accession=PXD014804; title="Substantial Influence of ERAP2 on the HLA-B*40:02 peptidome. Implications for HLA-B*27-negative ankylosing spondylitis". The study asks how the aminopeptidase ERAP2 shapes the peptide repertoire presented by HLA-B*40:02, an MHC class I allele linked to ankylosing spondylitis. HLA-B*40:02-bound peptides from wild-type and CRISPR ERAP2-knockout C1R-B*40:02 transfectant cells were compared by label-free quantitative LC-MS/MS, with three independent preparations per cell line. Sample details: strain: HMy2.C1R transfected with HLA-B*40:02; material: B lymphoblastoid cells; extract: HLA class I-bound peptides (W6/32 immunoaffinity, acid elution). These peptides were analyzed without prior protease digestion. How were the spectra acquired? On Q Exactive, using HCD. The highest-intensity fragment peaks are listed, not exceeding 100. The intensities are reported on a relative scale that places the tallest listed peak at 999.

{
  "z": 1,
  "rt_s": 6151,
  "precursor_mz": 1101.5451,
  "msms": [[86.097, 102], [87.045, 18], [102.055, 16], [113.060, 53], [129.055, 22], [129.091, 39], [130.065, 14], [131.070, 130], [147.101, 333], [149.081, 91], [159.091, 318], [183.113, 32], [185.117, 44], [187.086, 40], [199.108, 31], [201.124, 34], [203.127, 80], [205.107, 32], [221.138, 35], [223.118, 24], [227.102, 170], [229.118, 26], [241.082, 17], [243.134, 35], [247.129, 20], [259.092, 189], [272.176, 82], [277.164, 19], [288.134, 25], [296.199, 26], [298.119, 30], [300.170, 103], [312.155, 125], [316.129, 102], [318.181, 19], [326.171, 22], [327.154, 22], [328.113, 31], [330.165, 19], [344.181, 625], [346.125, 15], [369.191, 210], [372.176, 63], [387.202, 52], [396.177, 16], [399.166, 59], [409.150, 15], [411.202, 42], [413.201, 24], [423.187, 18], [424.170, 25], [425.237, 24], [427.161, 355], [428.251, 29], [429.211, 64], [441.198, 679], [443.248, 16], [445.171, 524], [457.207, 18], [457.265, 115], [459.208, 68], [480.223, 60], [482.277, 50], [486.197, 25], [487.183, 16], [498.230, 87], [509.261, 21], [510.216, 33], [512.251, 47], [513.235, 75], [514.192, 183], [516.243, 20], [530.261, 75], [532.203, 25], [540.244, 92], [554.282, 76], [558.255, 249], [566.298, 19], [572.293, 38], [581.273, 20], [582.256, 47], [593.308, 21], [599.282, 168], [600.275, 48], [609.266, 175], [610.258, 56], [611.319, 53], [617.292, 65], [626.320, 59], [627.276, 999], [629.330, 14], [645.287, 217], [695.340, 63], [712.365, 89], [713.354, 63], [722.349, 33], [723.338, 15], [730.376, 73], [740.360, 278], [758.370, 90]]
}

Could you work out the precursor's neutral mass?
Take the m/z, subtract 1.00728, multiply what remains by 1, and you get 1100.538 Da.

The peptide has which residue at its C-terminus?
V, that is, valine.

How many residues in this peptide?
The peptide is 9 residues long.

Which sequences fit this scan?
EEWLSIPEV (very high, 99%)

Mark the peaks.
{"627.276": "b5-18", "344.181": "y3", "445.171": "b3", "159.091": "immonium W", "740.360": "b6-18", "558.255": "b4", "645.287": "b5", "369.191": "internal WLS-18", "259.092": "b2", "227.102": "internal PE", "457.265": "y4", "300.170": "internal WL", "86.097": "immonium L/I", "316.129": "internal EW", "540.244": "b4-18", "758.370": "b6", "272.176": "internal WL-28", "530.261": "a4", "730.376": "a6", "617.292": "a5", "429.211": "internal EWL", "387.202": "internal WLS", "411.202": "internal EWL-18", "201.124": "internal LS", "183.113": "internal LS-18", "199.108": "internal PE-28", "298.119": "internal EW-18", "229.118": "y2-18", "288.134": "internal EW-28", "326.171": "y3-18", "247.129": "y2", "516.243": "internal EWLS", "102.055": "a1"}